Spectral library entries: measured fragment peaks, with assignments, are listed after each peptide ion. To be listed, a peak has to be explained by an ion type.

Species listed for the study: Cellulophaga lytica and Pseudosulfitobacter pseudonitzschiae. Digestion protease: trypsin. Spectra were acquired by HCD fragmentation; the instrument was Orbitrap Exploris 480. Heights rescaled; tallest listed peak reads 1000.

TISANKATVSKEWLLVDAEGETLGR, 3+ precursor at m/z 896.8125
[187.1441:830] [a2]  [215.1390:398] [b2]  [615.8375:165] [b12++]  [632.3365:322] [y6]  [686.3820:138] [b7]  [708.8778:132] [b13++]  [761.3803:252] [y7]  [765.4200:195] [b14++]
[787.4319:103] [b8]  [821.9615:157] [b15++]  [832.4163:438] [y8]  [871.5021:156] [b16++]  [886.4982:183] [b9]  [890.8040:117] [precursor-H2O+++]  [929.0123:131] [b17++]  [947.4435:1000] [y9]
[973.5331:101] [b10]  [1046.5126:952] [y10]  [1159.5955:803] [y11]  [1237.6492:162] [y23++]  [1272.6786:257] [y12]  [1458.7699:122] [y13]
Estimated confidence: confident

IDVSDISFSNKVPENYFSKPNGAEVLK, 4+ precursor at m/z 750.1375
[120.0810:132] [imm. F]  [129.1023:433] [y1-H2O]  [147.1129:211] [y1]  [187.1078:198] [internal-VS]  [201.1236:479] [a2]  [215.1027:131] [internal-DV]  [216.1343:110] [internal-SK]  [229.1185:890] [b2]
[260.1971:160] [y2]  [302.1348:153] [internal-DVS]  [328.1872:147] [b3]  [341.1459:115] [internal-PEN]  [417.1624:190] [internal-DVSD]  [530.2460:161] [b5]  [564.9593:144] [y15+++]  [595.3359:115] [y11++]
[733.8871:133] [y13++]  [785.7408:319] [y21+++]  [823.4363:214] [y22+++]  [827.4633:880] [y8]  [846.9349:1000] [y15++]  [861.7791:226] [y23+++]  [896.4720:259] [y16++]  [1042.5912:277] [y10]
[1061.0592:172] [y19++]  [1178.1055:247] [y21++]  [1189.6559:168] [y11]  [1692.8806:136] [y15]
Estimated confidence: confident

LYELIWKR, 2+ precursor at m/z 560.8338
[136.0757:347] [imm. Y]  [175.1194:226] [y1]  [249.1598:612] [a2]  [277.1548:267] [b2]  [293.1122:73] [internal-YE]  [406.1984:218] [b3]  [422.7565:78] [y6++]  [489.2929:315] [y3]
[504.2894:267] [y7++]  [519.2824:81] [b4]  [602.3781:361] [y4]  [715.4633:444] [y5]  [844.5043:1000] [y6]  [1007.5705:335] [y7]
Estimated confidence: fairly confident